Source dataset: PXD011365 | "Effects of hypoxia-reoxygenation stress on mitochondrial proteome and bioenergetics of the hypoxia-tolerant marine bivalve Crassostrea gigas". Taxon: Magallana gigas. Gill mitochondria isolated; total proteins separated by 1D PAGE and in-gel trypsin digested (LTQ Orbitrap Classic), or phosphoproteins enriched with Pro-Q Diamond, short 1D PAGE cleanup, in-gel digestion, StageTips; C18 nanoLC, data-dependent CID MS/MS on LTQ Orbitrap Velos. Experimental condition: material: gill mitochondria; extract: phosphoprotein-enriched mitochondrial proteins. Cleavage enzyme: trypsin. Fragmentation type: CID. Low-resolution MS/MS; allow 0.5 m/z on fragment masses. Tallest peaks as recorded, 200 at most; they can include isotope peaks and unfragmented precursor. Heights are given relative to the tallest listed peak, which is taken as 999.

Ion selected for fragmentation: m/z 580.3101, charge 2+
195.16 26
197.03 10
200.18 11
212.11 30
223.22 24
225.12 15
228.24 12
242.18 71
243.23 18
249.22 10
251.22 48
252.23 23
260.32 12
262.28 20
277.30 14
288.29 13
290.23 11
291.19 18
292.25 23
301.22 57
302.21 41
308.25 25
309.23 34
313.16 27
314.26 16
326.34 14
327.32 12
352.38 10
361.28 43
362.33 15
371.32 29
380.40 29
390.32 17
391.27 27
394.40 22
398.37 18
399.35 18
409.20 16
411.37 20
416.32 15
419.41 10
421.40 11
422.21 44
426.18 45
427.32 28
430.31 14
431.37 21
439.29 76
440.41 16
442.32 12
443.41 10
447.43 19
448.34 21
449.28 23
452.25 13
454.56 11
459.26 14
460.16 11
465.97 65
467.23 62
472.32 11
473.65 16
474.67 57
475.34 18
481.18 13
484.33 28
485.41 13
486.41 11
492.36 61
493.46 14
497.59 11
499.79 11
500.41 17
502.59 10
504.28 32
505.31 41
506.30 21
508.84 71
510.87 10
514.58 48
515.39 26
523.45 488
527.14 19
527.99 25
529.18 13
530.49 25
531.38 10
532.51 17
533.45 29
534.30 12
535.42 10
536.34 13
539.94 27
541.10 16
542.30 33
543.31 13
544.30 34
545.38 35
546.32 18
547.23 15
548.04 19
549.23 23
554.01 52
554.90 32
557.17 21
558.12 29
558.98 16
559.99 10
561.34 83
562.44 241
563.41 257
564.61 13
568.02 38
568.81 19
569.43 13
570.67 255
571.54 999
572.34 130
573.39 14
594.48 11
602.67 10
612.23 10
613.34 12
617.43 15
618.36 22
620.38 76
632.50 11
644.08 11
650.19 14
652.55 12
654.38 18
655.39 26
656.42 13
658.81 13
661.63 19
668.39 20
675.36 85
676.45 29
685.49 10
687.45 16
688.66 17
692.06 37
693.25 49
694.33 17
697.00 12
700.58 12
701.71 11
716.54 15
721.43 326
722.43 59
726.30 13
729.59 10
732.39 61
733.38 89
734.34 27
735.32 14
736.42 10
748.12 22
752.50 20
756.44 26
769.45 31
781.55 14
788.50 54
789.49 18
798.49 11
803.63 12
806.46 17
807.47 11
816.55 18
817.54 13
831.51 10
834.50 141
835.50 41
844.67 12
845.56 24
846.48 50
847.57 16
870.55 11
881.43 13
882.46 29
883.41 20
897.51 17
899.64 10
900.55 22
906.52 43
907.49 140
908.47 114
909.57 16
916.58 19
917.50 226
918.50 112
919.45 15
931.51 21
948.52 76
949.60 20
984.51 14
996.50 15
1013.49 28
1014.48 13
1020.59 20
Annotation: p-H2O 2+ 571.54; y_9 2+ 523.45; y_6 721.43; y_7 834.50; y_8 948.52; b_4 439.29; y_5 620.38; y_2-H2O 242.18; y_4 492.36; y_6 isotope 722.43; b_4-NH3 422.21; y_7 isotope 835.50; b_3-NH3 309.23; b_7 769.45; b_2 212.11; b_8-H2O 882.46; b_9 1013.49; y_3 391.27; b_2-NH3 195.16; b_3-H2O 308.25; b_8 900.55; y_8-NH3 931.51; b_6 668.39; y_8 isotope 949.60; b_4 isotope 440.41; y_4 isotope 493.46; b_9 isotope 1014.48
First choice: NPNLTQTMLK (99%)
Modified residues: none
Chemical formula: C49H86N14O16S
Theoretical neutral mass: 1158.6067 Da
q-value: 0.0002
Measured neutral mass: 1158.606 Da